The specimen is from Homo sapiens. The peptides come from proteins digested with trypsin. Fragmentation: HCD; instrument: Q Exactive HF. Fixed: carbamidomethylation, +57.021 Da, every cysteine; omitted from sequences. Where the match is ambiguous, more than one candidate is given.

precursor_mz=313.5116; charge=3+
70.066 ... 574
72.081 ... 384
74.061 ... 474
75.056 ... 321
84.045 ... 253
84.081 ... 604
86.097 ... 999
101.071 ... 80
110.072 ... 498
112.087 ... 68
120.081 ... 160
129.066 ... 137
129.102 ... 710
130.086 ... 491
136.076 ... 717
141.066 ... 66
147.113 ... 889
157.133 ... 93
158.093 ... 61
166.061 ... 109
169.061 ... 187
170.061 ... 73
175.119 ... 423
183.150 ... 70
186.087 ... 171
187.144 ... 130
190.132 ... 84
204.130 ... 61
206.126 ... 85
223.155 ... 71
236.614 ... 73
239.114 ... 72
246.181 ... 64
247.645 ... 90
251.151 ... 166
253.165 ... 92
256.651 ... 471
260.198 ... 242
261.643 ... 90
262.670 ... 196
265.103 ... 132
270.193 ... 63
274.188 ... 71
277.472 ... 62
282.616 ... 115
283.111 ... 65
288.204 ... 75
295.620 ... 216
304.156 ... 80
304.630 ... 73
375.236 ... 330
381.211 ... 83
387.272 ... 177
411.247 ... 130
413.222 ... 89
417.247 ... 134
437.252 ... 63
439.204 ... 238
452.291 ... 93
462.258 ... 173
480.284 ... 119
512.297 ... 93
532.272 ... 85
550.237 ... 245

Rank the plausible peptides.
LRHDLER [very likely]; or LRHDIER [long shot]

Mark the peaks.
86.097 imm L/I, 110.072 imm H, 175.119 y1, 84.045 imm E-H2O, 417.247 y3, 253.165 b2-NH3, 261.643 b4²⁺, 413.222 y6²⁺, 532.272 y4, 112.087 imm R-NH3, 270.193 b2, 204.130 b3²⁺, 158.093 y1-NH3

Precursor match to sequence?
Against the calculated m/z of 313.5104, the error is +3.8 ppm.

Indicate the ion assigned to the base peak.
At m/z 86.097: imm L/I, corresponding to the immonium ion of leucine or isoleucine.

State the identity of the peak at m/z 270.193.
At m/z 270.193: b2, corresponding to the first 2 residues (LR), charge 1+.

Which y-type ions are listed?
y1, y3, y4 and y6.